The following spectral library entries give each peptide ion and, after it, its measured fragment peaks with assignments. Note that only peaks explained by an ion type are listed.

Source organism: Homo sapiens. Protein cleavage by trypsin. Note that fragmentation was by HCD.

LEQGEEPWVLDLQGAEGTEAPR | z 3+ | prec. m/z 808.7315
101.071|105 "imm(Q)",
159.092|32 "imm(W)",
175.119|28 "y1",
201.124|85 "int LD-CO",
215.140|26 "a2",
229.119|133 "int LD",
242.150|50 "int LQ",
243.134|29 "b2",
255.145|27 "y2-NH3",
272.172|241 "y2",
284.139|88 "int PW",
328.188|34 "int VLD",
342.204|40 "int LDL",
343.210|217 "y3",
357.176|43 "int DLQ",
371.193|81 "b3",
383.210|34 "int PWV",
444.172|27 "int EQGE",
472.251|103 "y4",
499.240|90 "y10-H2O(2+)",
539.248|28 "b5-H2O",
557.256|125 "b5",
573.298|105 "y5",
611.320|169 "int PWVLD",
612.313|37 "y6-H2O",
630.320|493 "y6",
686.301|228 "b6",
741.353|41 "y7-H2O",
759.364|306 "y7",
783.353|32 "b7",
830.402|214 "y8",
869.410|86 "y9-H2O",
887.422|999 "y9",
951.411|33 "b8-H2O",
969.428|168 "b8",
998.454|134 "y10-NH3",
1015.480|403 "y10",
1068.498|245 "b9",
1181.578|39 "b10",
1243.600|173 "y12",
1296.608|155 "b11",
1356.672|42 "y13",
1357.674|45 "y13 isotope"
Match probability: 0.99

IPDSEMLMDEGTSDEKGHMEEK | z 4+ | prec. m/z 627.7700
185.091|43 "int PD-CO",
199.071|52 "int SE-H2O",
213.086|117 "int PD",
217.081|299 "int SE",
219.079|52 "int MD-CO",
245.076|250 "int DE",
247.075|202 "int MD",
258.144|255 "y2-H2O",
276.154|239 "y2",
300.118|150 "int PDS",
302.096|46 "int DEG",
348.124|89 "int SEM",
360.158|106 "int LMD",
376.116|48 "int MDE",
387.184|147 "y3-H2O",
403.146|37 "int DEGT",
405.198|103 "y3",
429.162|244 "int PDSE",
455.167|52 "int GHME",
494.230|51 "y8(2+)",
524.236|42 "b5-H2O",
536.239|161 "y4",
542.251|318 "b5",
560.200|347 "int PDSEM",
595.256|104 "y10(2+)",
645.292|179 "a6",
655.266|182 "b6-H2O",
665.791|40 "y12-NH3(2+)",
673.285|999 "b6",
712.311|40 "y6-H2O",
729.814|111 "y13-H2O(2+)",
730.311|395 "y6",
738.816|217 "y13(2+)",
758.374|147 "a7",
786.369|453 "b7",
796.329|225 "y14(2+)",
858.414|169 "y7",
861.845|59 "y15(2+)",
917.420|50 "b8",
987.450|128 "y8",
1032.441|128 "b9",
1102.470|57 "y9",
1189.498|110 "y10"
Match probability: 0.99

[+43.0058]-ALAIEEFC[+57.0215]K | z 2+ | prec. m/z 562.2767
84.045|15 "imm(E-H2O)",
84.081|56 "imm(K-NH3)",
86.097|999 "imm(L/I)",
87.056|42 "a1",
115.050|98 "b1",
120.081|98 "imm(F)",
129.102|86 "y1-H2O",
130.086|33 "y1-NH3",
133.043|51 "imm(C(cam))",
147.113|56 "y1",
157.133|145 "int LA-CO",
185.128|112 "int LA",
200.139|39 "a2",
215.138|16 "int IE-CO",
228.134|355 "b2",
243.133|14 "int IE",
259.092|41 "int EE",
289.132|32 "y2-H2O",
299.171|168 "b3",
307.143|176 "y2",
308.105|28 "int FC[+57.0215]",
372.176|13 "int IEE",
443.213|12 "int AIEE",
454.209|95 "y3",
565.244|17 "y4-H2O",
583.253|51 "y4",
694.289|13 "y5-H2O",
712.296|78 "y5",
825.383|56 "y6",
896.411|54 "y7"
Match probability: 0.99